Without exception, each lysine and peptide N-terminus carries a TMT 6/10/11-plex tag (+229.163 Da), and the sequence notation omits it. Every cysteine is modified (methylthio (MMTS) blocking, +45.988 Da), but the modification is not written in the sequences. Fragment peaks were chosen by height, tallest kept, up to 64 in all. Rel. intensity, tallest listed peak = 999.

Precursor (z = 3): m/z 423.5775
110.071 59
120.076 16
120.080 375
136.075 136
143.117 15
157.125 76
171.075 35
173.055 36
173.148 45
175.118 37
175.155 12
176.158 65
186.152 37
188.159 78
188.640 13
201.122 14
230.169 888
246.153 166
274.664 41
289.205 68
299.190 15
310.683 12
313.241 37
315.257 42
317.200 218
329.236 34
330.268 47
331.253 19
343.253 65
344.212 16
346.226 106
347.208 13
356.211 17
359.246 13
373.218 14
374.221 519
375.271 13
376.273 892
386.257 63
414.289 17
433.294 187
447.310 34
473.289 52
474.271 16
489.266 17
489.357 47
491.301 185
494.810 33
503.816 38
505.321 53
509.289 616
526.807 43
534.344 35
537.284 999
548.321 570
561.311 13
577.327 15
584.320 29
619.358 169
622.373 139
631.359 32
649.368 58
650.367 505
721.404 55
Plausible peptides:
- SGYLAGDK (confidence 99%)
Calculated mass: 1267.7178 Da
Precursor error: -5.6 ppm
Intensity explained: 77%
Bond coverage: 7 of 7
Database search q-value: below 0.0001
Neutral mass: 1267.711 Da
Residues whose order the peaks leave open: none
Assigned peaks:
110.071 59 ?
120.076 16 ?
120.080 375 ?
136.075 136 imm(Y)
143.117 15 ?
157.125 76 ?
171.075 35 ?
173.055 36 internal GD
173.148 45 ?
175.118 37 ?
175.155 12 ?
176.158 65 ?
186.152 37 ?
188.159 78 ?
188.640 13 y1++
201.122 14 ?
230.169 888 intact tag
246.153 166 y2++
274.664 41 y3++
289.205 68 a1
299.190 15 ?
310.683 12 ?
313.241 37 ?
315.257 42 ?
317.200 218 b1
329.236 34 ?
330.268 47 ?
331.253 19 ?
343.253 65 ?
344.212 16 ?
346.226 106 a2
347.208 13 ?
356.211 17 b2-H2O
359.246 13 y1-NH3
373.218 14 ?
374.221 519 b2
375.271 13 ?
376.273 892 y1
386.257 63 ?
414.289 17 ?
433.294 187 ?
447.310 34 ?
473.289 52 y2-H2O
474.271 16 y2-NH3
489.266 17 ?
489.357 47 ?
491.301 185 y2
494.810 33 ?
503.816 38 ?
505.321 53 ?
509.289 616 a3
526.807 43 ?
534.344 35 ?
537.284 999 b3
548.321 570 y3
561.311 13 ?
577.327 15 ?
584.320 29 ?
619.358 169 y4
622.373 139 a4
631.359 32 ?
649.368 58 ?
650.367 505 b4
721.404 55 b5

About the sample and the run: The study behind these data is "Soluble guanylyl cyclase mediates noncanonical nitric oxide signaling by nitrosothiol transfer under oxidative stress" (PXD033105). The study covers Mus musculus and Rattus norvegicus. The digesting enzyme was trypsin. The measurements were made on Q Exactive HF.